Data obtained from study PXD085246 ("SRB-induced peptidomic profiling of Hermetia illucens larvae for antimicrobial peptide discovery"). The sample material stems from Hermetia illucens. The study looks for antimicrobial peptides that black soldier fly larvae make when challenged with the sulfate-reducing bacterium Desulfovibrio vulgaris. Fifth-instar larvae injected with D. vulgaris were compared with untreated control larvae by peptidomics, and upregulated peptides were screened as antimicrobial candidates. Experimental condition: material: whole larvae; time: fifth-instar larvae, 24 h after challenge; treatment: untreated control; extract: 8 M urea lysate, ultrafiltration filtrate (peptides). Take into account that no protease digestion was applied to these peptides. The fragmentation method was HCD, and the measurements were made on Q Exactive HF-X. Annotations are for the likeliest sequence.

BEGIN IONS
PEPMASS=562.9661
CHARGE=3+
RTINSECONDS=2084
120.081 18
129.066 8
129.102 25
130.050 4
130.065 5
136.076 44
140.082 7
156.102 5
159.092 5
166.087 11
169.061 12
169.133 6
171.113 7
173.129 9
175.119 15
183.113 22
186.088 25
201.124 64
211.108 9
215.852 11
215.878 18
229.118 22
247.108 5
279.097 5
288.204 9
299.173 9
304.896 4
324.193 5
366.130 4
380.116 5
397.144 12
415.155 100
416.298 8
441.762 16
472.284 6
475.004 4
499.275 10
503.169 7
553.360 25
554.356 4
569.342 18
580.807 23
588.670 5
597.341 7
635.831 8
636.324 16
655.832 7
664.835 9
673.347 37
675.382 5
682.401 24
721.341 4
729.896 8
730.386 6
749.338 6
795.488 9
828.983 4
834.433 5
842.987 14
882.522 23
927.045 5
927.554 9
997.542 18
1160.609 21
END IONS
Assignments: Imm-Y = 136.076; internal IG = 171.113; y1 = 175.119; internal GQ = 186.088; a2 = 201.124; b2-H2O = 211.108; b2 = 229.118; internal YD = 279.097; y2 = 288.204; internal IGQ = 299.173; b3-H2O = 324.193; internal YDS = 366.130; y3 = 416.298; y7²⁺ = 441.762; y8²⁺ = 499.275; y4 = 553.360; y9²⁺ = 580.807; y10-H2O²⁺ = 635.831; y10-NH3²⁺ = 636.324; y11-NH3²⁺ = 664.835; y11²⁺ = 673.347; y5 = 682.401; y12²⁺ = 729.896; y6 = 795.488; y7 = 882.522; y8 = 997.542; y9 = 1160.609
Rank 1: EVIGQYDSIEHKLR
Confidence: firm
Mods: none
Formula: C74H119N21O24
Calculated mass: 1685.8737 Da
Precursor error: +1.7 ppm
Cleavages seen: 11 of 13
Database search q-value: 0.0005
Source protein: Ig-like domain-containing protein (HERILL_LOCUS2187, A0A7R8YMW5)
Species: Hermetia illucens
Stretches of unproven order: E1-V2, G4-Q5